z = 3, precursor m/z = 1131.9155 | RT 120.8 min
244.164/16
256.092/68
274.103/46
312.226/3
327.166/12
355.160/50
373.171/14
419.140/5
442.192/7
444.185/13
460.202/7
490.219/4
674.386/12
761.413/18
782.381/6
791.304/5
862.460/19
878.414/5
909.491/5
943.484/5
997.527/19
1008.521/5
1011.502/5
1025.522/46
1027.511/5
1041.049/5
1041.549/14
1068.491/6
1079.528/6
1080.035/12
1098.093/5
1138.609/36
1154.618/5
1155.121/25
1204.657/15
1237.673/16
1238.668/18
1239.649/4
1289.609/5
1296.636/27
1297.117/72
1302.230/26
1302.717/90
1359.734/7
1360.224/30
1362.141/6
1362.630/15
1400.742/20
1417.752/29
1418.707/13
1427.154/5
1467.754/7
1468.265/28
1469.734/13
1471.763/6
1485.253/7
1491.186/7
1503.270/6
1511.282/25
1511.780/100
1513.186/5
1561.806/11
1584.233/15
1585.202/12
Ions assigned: 244.16 = y2, 674.39 = y7, 761.41 = y8, 862.46 = y9, 1025.52 = y10, 1138.61 = y11, 1237.67 = y12, 1400.74 = y13, 1471.76 = y14, 1041.05 = y19²⁺, 1154.62 = y21²⁺, 1302.23 = y24²⁺, 1359.73 = y25²⁺, 1467.75 = y27²⁺, 1511.28 = y28²⁺, 274.10 = b3, 373.17 = b4, 460.20 = b5, 791.30 = b8, 1469.73 = b14, 256.09 = b3-H2O, 355.16 = b4-H2O, 442.19 = b5-H2O, 1068.49 = b11-H2O, 419.14 = int(STDD), 1238.67 = y12 isotope
Peptide: DASVSTDDPVVNLRPENLAYVIYTSGSTGKPK (confident, 99%)
Mods: none; Calculated monoisotopic mass: 3392.7100 Da; Precursor mass error: +4.3 ppm; Precursor neutral mass: 3392.725 Da

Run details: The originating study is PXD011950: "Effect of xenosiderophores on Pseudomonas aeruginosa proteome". The sample analysed here came from Pseudomonas aeruginosa PAO1. Recorded for this sample: strain: PAO1; material: cell lysate; medium: iron-starvation medium. Digestion of the proteins employed trypsin. Source instrument: Q Exactive.